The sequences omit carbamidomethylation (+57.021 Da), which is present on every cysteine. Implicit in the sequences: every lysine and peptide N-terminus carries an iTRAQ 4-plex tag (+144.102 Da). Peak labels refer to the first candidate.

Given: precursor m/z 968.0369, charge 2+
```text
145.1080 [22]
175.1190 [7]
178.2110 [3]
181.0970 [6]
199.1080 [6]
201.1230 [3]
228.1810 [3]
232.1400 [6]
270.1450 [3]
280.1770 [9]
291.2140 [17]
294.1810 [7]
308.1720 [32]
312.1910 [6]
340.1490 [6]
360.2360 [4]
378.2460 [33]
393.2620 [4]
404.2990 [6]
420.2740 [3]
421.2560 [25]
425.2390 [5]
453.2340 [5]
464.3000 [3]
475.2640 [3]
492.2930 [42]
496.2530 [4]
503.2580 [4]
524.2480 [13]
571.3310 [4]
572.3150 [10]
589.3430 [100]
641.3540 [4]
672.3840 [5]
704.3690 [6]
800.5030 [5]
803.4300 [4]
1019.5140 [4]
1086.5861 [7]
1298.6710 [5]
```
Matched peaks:
291.2140	y1 +K
378.2460	y2 +S
704.3690	y5 +DPN
803.4300	y6 +V
1019.5140	y8 +TD
308.1720	b1 +Y
421.2560	b2 +L
492.2930	b3 +A
589.3430	b4 +P
360.2360	y2-H2O
475.2640	y3-NH3
572.3150	y4-NH3
571.3310	b4-H2O
672.3840	b5-H2O
280.1770	a1
393.2620	a2
464.3000	a3
181.0970	PT-H2O internal
199.1080	PT internal
270.1450	APT internal
294.1810	PTI-H2O internal
312.1910	PTI internal
145.1080	cleaved tag
Possible identities:
  YLAPTILTDVDPNSK (prob. 0.99)
Mods: only the fixed ones | Formula: C82[13C]6H143N19[15N]2O27 | Precursor mass error: -0.6 ppm | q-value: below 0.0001 | Measured neutral mass: 1934.059 Da

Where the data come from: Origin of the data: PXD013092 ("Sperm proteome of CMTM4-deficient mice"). The analysed material came from Mus musculus. Conditions of this sample: material: sperm; itraq mix: Cmtm4 knockout and wild type. For digestion, trypsin was used. The spectra were recorded on Q Exactive.